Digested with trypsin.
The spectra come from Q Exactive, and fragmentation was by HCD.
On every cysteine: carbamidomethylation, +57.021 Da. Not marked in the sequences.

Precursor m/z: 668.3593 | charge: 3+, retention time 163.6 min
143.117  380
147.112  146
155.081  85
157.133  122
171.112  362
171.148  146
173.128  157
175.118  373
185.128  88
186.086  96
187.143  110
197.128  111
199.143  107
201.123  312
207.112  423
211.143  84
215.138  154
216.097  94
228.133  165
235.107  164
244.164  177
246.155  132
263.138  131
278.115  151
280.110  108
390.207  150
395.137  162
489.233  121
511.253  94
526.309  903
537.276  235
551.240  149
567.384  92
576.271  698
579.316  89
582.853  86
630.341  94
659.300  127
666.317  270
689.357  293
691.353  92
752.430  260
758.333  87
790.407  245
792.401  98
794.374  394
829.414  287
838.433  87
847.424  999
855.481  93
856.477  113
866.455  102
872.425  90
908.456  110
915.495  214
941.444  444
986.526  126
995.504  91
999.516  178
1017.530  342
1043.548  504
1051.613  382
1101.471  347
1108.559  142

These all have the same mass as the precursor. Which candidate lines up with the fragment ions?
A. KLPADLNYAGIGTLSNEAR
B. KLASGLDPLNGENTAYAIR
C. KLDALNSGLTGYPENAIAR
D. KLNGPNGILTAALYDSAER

Candidate A: KLPADLNYAGIGTLSNEAR. Matched b and y ion counts: 11 for A, 2 for B, 2 for C and 1 for D.

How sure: highly likely
Matched peaks: 847.424: y8 | 576.271: y5 | 1043.548: b10 | 175.118: y1 | 1017.530: y10 | 689.357: y6 | 829.414: y8-H2O | 752.430: b7 | 790.407: y7 | 915.495: b8 | 999.516: y10-H2O | 228.133: int(GIG) | 246.155: y2 | 986.526: b9 | 197.128: b4-NH3²⁺ | 511.253: int(PADLN)